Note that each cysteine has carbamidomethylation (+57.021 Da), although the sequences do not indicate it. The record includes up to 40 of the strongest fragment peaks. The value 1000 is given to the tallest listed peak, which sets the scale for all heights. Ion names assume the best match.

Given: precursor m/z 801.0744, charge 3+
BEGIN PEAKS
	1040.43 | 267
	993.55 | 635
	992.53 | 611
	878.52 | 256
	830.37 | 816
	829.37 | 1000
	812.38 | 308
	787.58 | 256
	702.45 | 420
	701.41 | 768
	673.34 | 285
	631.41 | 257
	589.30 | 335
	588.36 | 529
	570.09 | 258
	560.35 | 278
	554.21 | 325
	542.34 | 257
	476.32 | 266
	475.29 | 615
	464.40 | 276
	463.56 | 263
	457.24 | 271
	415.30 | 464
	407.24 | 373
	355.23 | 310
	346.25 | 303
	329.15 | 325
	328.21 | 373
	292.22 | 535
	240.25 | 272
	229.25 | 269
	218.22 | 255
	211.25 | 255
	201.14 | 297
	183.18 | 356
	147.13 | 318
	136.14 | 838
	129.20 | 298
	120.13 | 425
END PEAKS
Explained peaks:
b6 829.37
immonium Y 136.14
y6 701.41
y4 475.29
y8 992.53
b2 292.22
y5 588.36
y7++ or b6++ 415.30
immonium F 120.13
y6 M+1 702.45
b3 407.24
y3-H2O 328.21
b4 554.21
y1 147.13
y3 346.25
y1-H2O 129.20
y2-NH3 201.14
y4-H2O 457.24
y4 M+1 476.32
y2 218.22
Rank 1: YQDFM[Oxidation]QPLVGTLYQLIEQAK (0.99)
Chemical formula: C110H169N25O33S; Precursor mass error: -0.9 ppm; Share of listed intensity explained: 59%; Neutral mass: 2400.201 Da; Order taken from the database: Y1-Q2, M5-Q6, P7-L12, Y13-Q14

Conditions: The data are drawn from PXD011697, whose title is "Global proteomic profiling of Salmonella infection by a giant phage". Experimental condition: organism: Salmonella enterica serovar Typhimurium; material: cells; medium: M9CA medium with glucose. Protease: trypsin. Spectrometer: Orbitrap Fusion Lumos. Low-resolution MS/MS; allow 0.5 m/z on fragment masses.